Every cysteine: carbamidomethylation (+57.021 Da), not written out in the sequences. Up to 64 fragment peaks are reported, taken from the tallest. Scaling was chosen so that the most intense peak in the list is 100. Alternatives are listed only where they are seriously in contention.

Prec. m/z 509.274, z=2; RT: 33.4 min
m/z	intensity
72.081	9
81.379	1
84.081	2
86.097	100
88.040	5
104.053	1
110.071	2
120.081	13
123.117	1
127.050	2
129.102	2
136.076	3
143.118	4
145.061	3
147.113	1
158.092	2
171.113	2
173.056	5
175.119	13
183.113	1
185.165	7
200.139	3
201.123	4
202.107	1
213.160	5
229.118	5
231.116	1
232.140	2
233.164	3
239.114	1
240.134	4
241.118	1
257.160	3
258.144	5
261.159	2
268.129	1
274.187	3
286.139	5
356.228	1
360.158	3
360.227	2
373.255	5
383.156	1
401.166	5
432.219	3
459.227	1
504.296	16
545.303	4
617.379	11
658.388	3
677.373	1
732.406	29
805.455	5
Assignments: 72.081 = Imm-V; 86.097 = Imm-L/I; 88.040 = a(1); 104.053 = Imm-M; 143.118 = internal-GI-CO; 145.061 = a(2); 158.092 = y(1)-NH3; 171.113 = internal-GI; 173.056 = b(2); 175.119 = y(1); 201.123 = internal-ID-CO; 229.118 = internal-ID; 231.116 = internal-MV; 257.160 = y(2)-NH3; 258.144 = a(3); 268.129 = b(3)-H2O; 274.187 = y(2); 286.139 = b(3); 356.228 = y(3)-NH3; 360.158 = internal-DIM; 373.255 = y(3); 383.156 = b(4)-H2O; 401.166 = b(4); 459.227 = internal-DIMV; 504.296 = y(4); 617.379 = y(5); 732.406 = y(6)
Sequence: DGIDIMVVR
ID confidence: very high, 99%
Runners-up: none in contention
Formula: C43H76N12O14S; Explained intensity: 77%; Protein's organism: Acetivibrio thermocellus; Neutral mass: 1016.533 Da; Order not fixed by the main ion series: D1-G2

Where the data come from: Recorded for this sample: organism: SEM1b microbial consortium (Ruminiclostridium thermocellum, Coprothermobacter proteolyticus, Methanothermobacter thermautotrophicus and others); material: cells from culture; medium: spruce cellulose medium; time: 13 h. The digest was prepared with trypsin. Recorded with HCD fragmentation (instrument: Q Exactive).